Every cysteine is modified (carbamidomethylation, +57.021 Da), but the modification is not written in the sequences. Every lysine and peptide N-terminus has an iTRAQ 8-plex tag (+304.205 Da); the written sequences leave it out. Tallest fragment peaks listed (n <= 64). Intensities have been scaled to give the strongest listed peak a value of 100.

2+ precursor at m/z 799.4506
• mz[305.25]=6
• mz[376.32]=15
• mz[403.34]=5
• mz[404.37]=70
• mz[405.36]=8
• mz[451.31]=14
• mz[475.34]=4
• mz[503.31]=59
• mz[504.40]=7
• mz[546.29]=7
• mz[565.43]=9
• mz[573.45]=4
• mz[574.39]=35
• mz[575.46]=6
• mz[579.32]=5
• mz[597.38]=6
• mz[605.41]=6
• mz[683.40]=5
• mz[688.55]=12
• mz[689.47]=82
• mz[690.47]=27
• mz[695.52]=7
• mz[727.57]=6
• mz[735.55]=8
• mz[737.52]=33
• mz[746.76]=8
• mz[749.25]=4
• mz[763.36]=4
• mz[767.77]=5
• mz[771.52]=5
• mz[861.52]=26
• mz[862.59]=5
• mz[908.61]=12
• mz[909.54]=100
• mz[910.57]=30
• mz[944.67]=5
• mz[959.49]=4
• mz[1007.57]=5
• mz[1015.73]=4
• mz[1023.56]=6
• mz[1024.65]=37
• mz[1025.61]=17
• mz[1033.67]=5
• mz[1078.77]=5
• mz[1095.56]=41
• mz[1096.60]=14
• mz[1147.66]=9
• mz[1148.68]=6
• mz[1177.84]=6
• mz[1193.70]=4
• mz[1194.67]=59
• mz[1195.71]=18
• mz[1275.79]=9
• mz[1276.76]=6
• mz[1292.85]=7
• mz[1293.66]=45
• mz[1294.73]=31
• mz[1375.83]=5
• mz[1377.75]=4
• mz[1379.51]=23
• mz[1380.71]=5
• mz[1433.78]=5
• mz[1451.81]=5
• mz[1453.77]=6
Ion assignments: 376.32: a1, 404.37: b1, 405.36: b1 iso1, 451.31: y1, 475.34: a2, 503.31: b2, 504.40: b2 iso1, 565.43: y2, 574.39: b3, 575.46: b3 iso1, 689.47: b4, 690.47: b4 iso1, 737.52: y4, 861.52: b6, 862.59: b6 iso1, 909.54: y6, 910.57: y6 iso1, 944.67: b7-H2O, 1007.57: y7-NH3, 1015.73: b8-H2O, 1024.65: y7, 1025.61: y7 iso1, 1033.67: b8, 1095.56: y8, 1096.60: y8 iso1, 1147.66: b9, 1148.68: b9 iso1, 1194.67: y9, 1195.71: y9 iso1
Assignment: VVAN[+0.9840]GDTANK
Match probability: 98%
Lower-ranked matches: none close
Modified residues: deamidation on N4
Elemental formula: C54[13C]14H116N18[15N]2O23
Calculated monoisotopic mass: 1596.8933 Da
Precursor mass error: -4.1 ppm
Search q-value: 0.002

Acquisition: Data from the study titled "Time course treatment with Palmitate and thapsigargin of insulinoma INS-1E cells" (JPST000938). The analysed material came from Rattus rattus. Conditions of this sample: material: INS-1E insulinoma cells; strain: INS-1E. Enzyme used for proteolysis: trypsin. The fragmentation method was CID, and the measurements were made on LTQ Orbitrap Velos. Fragments were measured at unit resolution, so match them within 0.5 m/z.